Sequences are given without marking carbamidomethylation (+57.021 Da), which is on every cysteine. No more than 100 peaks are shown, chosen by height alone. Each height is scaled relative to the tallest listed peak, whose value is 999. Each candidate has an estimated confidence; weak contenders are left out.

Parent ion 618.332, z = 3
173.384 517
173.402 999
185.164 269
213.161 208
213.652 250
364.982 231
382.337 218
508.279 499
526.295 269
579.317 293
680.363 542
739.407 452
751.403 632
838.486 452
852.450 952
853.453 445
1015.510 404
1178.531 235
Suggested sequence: IVGGQAVNVYTATAPYTK (99%)
Modifications: none
Molecular formula: C84H133N21O26
Calculated mass: 1851.9731 Da
Matched intensity: 69%
Bonds covered: 9 of 17
Neutral mass: 1851.974 Da
Residues the ladder does not order: I1-V2, G3-A6, V7-N8, P15-K18
Peak identities: [(185.164, "a2+"), (213.161, "b2+"), (508.279, "y4+"), (526.295, "b6+"), (579.317, "y5+"), (680.363, "y6+"), (739.407, "b8+"), (751.403, "y7+"), (838.486, "b9+"), (852.450, "y8+"), (853.453, "y8+ isotope"), (1015.510, "y9+")]

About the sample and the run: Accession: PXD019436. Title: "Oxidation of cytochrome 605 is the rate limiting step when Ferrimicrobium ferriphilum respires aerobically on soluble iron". The sample comes from Ferrimicrobium acidiphilum DSM 19497. Experimental condition: run type: fraction series; strain: DSM 19497; material: cells; fraction: basic reverse phase fraction 12. Digestion protease: trypsin. Acquisition details: instrument Orbitrap Fusion, fragmentation HCD.